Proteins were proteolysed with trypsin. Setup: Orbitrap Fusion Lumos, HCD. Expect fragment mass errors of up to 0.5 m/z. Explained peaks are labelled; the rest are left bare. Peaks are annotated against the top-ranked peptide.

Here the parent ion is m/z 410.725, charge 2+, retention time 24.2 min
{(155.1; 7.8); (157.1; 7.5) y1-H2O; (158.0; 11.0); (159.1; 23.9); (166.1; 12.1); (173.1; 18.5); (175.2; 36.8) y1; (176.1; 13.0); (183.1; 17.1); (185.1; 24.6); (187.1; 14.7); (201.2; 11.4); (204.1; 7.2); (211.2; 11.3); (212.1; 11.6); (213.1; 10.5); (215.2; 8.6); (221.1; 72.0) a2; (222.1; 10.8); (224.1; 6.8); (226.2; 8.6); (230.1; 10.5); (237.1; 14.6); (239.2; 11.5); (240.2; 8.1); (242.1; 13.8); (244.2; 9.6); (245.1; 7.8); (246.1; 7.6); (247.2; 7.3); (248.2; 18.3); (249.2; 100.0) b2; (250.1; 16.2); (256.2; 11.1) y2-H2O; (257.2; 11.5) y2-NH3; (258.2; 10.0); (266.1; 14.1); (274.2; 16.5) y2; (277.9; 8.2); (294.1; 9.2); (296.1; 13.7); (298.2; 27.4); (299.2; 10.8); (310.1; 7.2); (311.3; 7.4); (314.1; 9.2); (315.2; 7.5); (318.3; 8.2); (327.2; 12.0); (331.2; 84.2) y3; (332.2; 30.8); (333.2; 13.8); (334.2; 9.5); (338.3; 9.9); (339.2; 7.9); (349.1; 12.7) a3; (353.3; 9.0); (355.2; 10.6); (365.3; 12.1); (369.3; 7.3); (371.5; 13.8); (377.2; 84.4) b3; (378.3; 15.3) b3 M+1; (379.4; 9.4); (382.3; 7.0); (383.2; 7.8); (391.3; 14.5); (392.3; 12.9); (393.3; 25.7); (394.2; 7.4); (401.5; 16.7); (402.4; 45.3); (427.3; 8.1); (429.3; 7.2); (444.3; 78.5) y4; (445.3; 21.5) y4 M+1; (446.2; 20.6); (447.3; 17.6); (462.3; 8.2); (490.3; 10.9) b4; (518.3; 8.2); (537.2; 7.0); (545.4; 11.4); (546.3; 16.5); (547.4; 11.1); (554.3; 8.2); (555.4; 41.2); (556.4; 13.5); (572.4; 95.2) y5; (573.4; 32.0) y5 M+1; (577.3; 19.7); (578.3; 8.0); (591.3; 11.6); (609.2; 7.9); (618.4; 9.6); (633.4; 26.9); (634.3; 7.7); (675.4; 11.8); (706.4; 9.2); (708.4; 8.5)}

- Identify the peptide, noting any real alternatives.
  * (pyro)-QHQIGVR: confident